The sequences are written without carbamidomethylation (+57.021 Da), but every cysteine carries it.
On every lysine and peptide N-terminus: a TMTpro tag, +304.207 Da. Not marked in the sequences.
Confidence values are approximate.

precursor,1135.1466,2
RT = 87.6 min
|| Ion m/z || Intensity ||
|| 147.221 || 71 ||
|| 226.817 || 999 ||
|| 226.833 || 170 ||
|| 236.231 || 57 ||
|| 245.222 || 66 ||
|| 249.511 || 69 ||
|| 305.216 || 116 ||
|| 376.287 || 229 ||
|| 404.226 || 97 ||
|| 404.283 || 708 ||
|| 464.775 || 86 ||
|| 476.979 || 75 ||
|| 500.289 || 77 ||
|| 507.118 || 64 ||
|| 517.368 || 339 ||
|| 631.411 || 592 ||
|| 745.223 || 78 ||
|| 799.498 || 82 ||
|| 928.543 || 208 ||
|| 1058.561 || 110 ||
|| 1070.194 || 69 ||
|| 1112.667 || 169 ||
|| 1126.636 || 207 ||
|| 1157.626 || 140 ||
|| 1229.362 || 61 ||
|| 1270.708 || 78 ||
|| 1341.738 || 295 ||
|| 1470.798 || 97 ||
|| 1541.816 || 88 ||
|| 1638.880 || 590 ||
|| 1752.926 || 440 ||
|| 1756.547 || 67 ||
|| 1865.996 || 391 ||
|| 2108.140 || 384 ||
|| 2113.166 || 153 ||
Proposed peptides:
* VINPAEAIVNLNLAEQTR, firm
Mods: only the fixed ones; Calculated monoisotopic mass: 2268.2762 Da; Bonds covered: 10 of 17; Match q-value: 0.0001; Species: Bdellovibrio bacteriovorus
Fragment ions:
- 404.283: b1
- 631.411: b3
- 1638.880: y15
- 1752.926: y16
- 1865.996: y17
- 517.368: b2
- 1341.738: y12
- 376.287: a1
- 928.543: b6
- 1126.636: precursor-17(2+)
- 1112.667: b8
- 1157.626: y10
- 305.216: cleaved tag
- 1058.561: y9
- 1470.798: y13
- 404.226: y3
- 1541.816: y14
- 799.498: b5
- 1270.708: y11

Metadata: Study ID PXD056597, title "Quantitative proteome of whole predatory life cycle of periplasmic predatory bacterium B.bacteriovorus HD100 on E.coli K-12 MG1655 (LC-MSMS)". Sample species: Bdellovibrio bacteriovorus HD100. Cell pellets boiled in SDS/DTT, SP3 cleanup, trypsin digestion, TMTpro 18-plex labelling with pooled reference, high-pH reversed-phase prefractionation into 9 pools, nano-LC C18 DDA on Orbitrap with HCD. Recorded for this sample: strain: HD100 and K-12 MG1655; material: cell pellet; genotype: wild type; medium: Ca/HEPES buffer. Proteins were subjected to digestion with trypsin. Mass spectrometer: Orbitrap Fusion Lumos.